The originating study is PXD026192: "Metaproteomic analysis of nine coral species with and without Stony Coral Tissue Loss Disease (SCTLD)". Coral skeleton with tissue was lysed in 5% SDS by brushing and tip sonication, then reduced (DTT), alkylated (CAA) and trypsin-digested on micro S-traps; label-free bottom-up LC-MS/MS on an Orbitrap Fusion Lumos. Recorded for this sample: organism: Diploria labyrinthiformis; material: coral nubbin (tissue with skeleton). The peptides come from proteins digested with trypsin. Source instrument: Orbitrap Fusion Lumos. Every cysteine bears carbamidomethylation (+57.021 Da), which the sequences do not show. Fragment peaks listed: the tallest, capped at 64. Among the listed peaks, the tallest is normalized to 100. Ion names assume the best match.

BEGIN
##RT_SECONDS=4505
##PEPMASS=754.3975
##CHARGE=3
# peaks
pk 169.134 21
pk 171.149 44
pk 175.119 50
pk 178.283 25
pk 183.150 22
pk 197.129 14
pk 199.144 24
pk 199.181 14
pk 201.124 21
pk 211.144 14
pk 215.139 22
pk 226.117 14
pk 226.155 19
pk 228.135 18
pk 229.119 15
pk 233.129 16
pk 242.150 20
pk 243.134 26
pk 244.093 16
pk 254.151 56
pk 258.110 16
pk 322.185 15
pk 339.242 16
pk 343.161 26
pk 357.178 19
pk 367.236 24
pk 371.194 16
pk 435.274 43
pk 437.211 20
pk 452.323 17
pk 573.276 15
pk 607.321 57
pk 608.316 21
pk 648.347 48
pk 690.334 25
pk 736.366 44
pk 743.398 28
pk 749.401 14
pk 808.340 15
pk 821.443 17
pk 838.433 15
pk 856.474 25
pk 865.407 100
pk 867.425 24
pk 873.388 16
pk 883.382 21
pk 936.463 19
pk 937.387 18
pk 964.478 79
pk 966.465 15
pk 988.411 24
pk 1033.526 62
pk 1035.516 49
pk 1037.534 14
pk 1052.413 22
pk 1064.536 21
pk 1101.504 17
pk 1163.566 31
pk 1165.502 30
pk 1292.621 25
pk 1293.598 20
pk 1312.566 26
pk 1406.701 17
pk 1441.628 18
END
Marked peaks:
y1 175.119
y2 322.185
y3 435.274
y5 607.321
y6 736.366
y7 865.407
y8 964.478
y9 1035.516
y10 1163.566
y11 1292.621
b2 199.144
b8 743.398
b9 856.474
y10-18^2 573.276
a2 171.149
GAV internal 228.135
DGA internal 244.093
DGAV internal 343.161
LEQ internal 371.194
Peptide call: VVTTDGAVLLEQAVEEGDIFR - high
Modifications: none
Molecular formula: C99H161N25O35
Calculated monoisotopic mass: 2260.1587 Da
Precursor error: +5.3 ppm
Intensity explained: 42%
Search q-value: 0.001